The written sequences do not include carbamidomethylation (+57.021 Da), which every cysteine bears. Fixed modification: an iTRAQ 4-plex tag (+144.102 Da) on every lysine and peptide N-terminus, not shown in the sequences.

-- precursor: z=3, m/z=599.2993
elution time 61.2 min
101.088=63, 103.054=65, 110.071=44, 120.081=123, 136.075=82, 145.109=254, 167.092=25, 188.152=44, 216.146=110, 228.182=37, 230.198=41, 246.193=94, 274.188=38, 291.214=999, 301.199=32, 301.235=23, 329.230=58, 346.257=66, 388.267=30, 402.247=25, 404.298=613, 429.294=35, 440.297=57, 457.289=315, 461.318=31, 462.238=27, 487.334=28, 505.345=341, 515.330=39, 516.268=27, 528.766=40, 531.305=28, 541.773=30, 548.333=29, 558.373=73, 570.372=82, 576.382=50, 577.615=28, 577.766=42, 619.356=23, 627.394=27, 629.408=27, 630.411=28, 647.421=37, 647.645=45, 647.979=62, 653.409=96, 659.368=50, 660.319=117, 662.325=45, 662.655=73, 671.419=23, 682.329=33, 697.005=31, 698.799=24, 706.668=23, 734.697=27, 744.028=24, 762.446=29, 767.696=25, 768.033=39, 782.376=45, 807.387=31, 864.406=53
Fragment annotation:
- tag ion, 145.109
- immonium F, 120.081
- y_6, 660.319
- y_8, 864.406
- b_4, 659.368
- immonium H, 110.071
- a_1, 230.198
- y_7, 807.387
- b_3, 531.305
- y_4, 516.268
Rank 1: LLCQCLGFGSGHFR, 0.90
Modified residues: only the fixed ones | Monoisotopic mass: 1794.8780 Da | Precursor error: -1.1 ppm | Bond coverage: 6 of 13 | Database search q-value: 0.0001 | From protein: Fibronectin (FN1, P02751)

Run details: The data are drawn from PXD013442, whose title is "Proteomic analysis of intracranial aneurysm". The specimen is from Homo sapiens. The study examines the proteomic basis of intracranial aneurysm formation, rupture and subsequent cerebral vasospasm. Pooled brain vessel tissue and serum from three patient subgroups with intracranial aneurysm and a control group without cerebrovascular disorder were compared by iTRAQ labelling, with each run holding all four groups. The sample: material: brain vessel tissue; groups in itraq mix: control and three intracranial aneurysm subgroups (pooled). Protein digestion was performed with trypsin. The instrument was LTQ Orbitrap, and the fragmentation method was HCD.